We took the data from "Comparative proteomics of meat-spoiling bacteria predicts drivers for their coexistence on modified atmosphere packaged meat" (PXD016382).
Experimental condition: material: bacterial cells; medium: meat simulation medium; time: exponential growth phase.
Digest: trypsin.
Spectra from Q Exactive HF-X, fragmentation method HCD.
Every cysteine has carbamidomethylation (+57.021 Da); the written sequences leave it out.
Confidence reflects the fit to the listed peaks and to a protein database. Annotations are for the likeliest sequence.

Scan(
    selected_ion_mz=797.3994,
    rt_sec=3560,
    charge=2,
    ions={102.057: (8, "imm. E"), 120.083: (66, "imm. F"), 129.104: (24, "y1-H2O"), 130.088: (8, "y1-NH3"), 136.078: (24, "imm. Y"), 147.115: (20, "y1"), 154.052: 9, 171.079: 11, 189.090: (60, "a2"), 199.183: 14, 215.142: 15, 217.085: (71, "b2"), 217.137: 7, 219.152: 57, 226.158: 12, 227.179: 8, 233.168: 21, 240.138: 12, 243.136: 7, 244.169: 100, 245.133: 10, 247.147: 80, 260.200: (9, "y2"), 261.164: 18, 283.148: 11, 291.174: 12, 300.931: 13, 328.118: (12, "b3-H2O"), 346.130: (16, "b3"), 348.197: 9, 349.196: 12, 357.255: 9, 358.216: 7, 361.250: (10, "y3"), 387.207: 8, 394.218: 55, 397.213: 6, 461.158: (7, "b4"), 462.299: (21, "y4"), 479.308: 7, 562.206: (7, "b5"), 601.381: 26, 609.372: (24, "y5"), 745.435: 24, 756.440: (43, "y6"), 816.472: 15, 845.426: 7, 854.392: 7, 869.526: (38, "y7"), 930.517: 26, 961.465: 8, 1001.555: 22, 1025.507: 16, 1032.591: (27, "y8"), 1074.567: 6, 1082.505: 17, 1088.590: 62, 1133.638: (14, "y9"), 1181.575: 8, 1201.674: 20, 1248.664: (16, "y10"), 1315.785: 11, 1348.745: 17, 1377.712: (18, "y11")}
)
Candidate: SEEDTYLFFTTLK [99%]
Modified residues: none; Monoisotopic mass: 1592.7610 Da; Mass error: +14.6 ppm; Intensity explained: 40%; Cleavages seen: 11 of 12; Species: Carnobacterium divergens; Precursor neutral mass: 1592.784 Da
Likely interfering peptide: FVFLSANAGSPFIPK, charge 2, m/z 797.95; its peaks: y2 244.169, b2 247.147, y3 357.255, b3 394.218, y5 601.381, y7 745.435, y8 816.472, y9 930.517, y10 1001.555, y11 1088.590, y12 1201.674, y13 1348.745